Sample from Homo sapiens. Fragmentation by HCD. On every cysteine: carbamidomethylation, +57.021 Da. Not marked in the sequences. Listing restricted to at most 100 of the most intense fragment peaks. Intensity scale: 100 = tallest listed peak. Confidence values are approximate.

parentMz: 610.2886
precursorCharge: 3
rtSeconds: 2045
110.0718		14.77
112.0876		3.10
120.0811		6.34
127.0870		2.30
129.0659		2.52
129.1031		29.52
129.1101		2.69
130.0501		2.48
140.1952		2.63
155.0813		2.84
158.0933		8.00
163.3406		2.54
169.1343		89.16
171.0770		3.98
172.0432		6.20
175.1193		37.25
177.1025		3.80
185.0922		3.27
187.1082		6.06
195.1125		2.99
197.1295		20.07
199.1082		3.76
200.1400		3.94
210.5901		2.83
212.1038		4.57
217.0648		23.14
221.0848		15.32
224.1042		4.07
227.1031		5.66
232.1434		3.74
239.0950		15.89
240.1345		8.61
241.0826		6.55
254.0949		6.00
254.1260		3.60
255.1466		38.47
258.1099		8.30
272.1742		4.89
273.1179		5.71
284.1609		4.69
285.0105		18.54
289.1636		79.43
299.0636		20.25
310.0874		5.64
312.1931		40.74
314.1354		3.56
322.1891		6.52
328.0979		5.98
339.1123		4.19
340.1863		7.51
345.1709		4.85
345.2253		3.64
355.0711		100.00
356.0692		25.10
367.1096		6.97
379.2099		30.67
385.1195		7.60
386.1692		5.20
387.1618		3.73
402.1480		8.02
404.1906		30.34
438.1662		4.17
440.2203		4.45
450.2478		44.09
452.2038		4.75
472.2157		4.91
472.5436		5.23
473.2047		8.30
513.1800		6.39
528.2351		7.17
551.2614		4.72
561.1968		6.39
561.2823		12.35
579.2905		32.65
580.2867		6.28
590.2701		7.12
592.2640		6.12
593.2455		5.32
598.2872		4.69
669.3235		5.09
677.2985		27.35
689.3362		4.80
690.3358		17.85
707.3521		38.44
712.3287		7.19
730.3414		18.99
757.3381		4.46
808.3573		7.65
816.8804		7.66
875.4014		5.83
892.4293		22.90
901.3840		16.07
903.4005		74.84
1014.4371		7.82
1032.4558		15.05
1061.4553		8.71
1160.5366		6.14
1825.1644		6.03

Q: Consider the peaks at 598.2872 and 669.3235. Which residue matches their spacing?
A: The step is 71.0363; alanine (A) has residue mass 71.0371 and matches it.

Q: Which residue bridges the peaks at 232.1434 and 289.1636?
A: The residue mass of glycine (G) is 57.0215, which matches the gap of 57.0202.

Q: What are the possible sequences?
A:
* PVSGQEAKEPESWDGGR 99%

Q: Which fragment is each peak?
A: y1 175.1193, y2 232.1434, y3 289.1636, y4 404.1906, y5 590.2701, y6 677.2985, y8 903.4005, y8^2+ 452.2038, y9 1032.4558, y10 1160.5366, y15^2+ 816.8804, b2 197.1295, b3 284.1609, b6 598.2872, b7 669.3235, y1-NH3 158.0933, y4-NH3 387.1618, y9-H2O 1014.4371, y15-NH3^2+ 808.3573, a2 169.1343, int. PES 314.1354, int. GQEA 386.1692, immonium R-NH3 112.0876